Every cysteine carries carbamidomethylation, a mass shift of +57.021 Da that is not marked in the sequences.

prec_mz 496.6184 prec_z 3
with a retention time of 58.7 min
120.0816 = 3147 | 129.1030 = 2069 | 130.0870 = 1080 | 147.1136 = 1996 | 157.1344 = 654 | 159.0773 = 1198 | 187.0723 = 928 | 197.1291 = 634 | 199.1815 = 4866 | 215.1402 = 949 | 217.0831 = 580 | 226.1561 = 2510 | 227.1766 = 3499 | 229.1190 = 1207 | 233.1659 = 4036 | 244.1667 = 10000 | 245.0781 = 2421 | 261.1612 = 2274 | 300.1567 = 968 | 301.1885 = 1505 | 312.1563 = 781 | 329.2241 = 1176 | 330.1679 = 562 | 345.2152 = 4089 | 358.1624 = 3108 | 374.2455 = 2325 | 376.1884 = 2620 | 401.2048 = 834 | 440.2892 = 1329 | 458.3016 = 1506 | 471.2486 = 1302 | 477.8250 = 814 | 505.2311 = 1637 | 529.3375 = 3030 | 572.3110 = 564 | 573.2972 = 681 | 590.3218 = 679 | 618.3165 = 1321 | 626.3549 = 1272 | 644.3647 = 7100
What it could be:
1. IIFIDEIDAITPK 99%
Mods: none; Calculated mass: 1486.8283 Da; Precursor error: +3.4 ppm; Share of listed intensity explained: 90%; Bonds covered: 8 of 12; Protein: Nuclear valosin-containing protein-like (NVL, O15381); Location: 360-372; Taxon: Homo sapiens; Residues whose order the peaks leave open: I4-I7
Interpreted peaks: F immonium = 120.0816 | y1-H2O = 129.1030 | y1-NH3 = 130.0870 | y1 = 147.1136 | DA-CO internal = 159.0773 | DA internal = 187.0723 | IT-H2O internal = 197.1291 | a2 = 199.1815 | IT internal = 215.1402 | DE-CO internal = 217.0831 | y2-H2O = 226.1561 | b2 = 227.1766 | ID internal = 229.1190 | IF-CO internal = 233.1659 | y2 = 244.1667 | DE internal = 245.0781 | IF internal = 261.1612 | IDA internal = 300.1567 | y3 = 345.2152 | IDE internal = 358.1624 | b3 = 374.2455 | FID internal = 376.1884 | DAIT internal = 401.2048 | y4-H2O = 440.2892 | y4 = 458.3016 | IDEI internal = 471.2486 | FIDE internal = 505.2311 | y5 = 529.3375 | y6-H2O = 626.3549 | y6 = 644.3647

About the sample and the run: The sample was prepared from Homo sapiens. Fragmentation was carried out by HCD.